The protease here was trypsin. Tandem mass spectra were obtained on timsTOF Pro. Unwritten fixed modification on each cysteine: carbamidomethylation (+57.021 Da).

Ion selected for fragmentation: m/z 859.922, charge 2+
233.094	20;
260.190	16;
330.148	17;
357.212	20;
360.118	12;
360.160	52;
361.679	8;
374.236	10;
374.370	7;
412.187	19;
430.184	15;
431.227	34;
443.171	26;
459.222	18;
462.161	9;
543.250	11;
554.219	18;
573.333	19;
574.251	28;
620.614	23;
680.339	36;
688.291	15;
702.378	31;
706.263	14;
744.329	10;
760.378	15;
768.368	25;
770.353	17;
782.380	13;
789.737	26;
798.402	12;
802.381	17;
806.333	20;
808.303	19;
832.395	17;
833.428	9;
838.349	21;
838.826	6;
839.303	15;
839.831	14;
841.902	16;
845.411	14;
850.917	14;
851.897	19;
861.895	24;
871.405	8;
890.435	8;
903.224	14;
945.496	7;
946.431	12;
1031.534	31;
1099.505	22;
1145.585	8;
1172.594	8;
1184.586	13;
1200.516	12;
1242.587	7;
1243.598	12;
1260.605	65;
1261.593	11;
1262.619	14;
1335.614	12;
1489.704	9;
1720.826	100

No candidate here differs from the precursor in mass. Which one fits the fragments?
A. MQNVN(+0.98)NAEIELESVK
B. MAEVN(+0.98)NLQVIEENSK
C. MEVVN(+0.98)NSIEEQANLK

It is C, MEVVN(+0.98)NSIEEQANLK. Per candidate, the matched b and y ions number 0 for A, 1 for B and 11 for C.

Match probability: 0.95
Peak identities: {"233.094": "a(2)", "357.212": "y(3)-NH3", "360.160": "b(3)", "374.236": "y(3)", "459.222": "b(4)", "573.333": "y(5)", "574.251": "b(5)", "680.339": "y(12)++", "688.291": "b(6)", "702.378": "y(6)", "850.917": "prec-H2O++", "1031.534": "y(9)", "1145.585": "y(10)", "1242.587": "y(11)-H2O", "1243.598": "y(11)-NH3", "1260.605": "y(11)"}